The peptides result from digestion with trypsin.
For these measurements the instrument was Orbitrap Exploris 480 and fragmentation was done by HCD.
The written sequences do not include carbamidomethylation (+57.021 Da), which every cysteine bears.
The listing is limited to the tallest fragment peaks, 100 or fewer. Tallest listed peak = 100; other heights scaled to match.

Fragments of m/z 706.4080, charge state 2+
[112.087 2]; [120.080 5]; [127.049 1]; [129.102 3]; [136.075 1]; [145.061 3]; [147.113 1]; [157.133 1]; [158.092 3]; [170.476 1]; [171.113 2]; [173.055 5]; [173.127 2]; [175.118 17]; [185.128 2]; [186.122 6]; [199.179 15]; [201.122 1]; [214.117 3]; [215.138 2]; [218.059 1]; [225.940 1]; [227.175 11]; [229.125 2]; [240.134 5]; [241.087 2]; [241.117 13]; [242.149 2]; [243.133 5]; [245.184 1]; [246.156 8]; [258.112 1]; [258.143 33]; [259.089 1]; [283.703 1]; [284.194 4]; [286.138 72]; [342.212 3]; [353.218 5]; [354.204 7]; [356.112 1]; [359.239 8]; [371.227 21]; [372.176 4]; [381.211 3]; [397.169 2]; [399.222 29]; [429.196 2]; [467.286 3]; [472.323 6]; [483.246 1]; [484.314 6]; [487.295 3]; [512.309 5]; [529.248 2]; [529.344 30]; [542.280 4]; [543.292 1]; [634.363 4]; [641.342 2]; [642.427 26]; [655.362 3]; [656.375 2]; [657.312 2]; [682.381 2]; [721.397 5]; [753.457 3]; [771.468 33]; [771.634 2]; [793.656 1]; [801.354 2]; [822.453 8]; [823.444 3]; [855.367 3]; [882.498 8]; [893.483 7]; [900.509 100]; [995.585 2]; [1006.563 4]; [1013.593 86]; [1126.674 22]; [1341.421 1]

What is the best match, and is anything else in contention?
#1 N[+0.9840]GLLIEELGLLAR | firm

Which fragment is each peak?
{"112.087": "R-NH3 immonium", "145.061": "a2", "157.133": "int. LA-CO", "158.092": "y1-NH3", "171.113": "int. GL", "173.055": "b2", "175.118": "y1", "185.128": "int. LA", "199.179": "int. LL-CO", "215.138": "int. IE-CO", "227.175": "int. LL", "243.133": "int. IE", "246.156": "y2", "258.143": "a3", "259.089": "int. EE", "284.194": "int. GLL", "286.138": "b3", "342.212": "y3-NH3", "359.239": "y3", "371.227": "a4", "372.176": "int. IEE", "381.211": "b4-H2O", "399.222": "b4", "429.196": "int. EELG", "472.323": "y4", "484.314": "a5", "512.309": "b5", "529.344": "y5", "641.342": "b6", "642.427": "y6", "753.457": "y7-H2O", "771.468": "y7", "882.498": "y8-H2O", "900.509": "y8", "995.585": "y9-H2O", "1013.593": "y9", "1126.674": "y10"}

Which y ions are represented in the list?
y1, y2, y3, y4, y5, y6, y7, y8, y9 and y10.

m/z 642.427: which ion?
m/z 642.427 is y6: the last 6 residues (LGLLAR), charge 1+.

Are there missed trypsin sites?
Zero.

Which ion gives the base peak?
m/z 900.509: y8, the last 8 residues (EELGLLAR), charge 1+.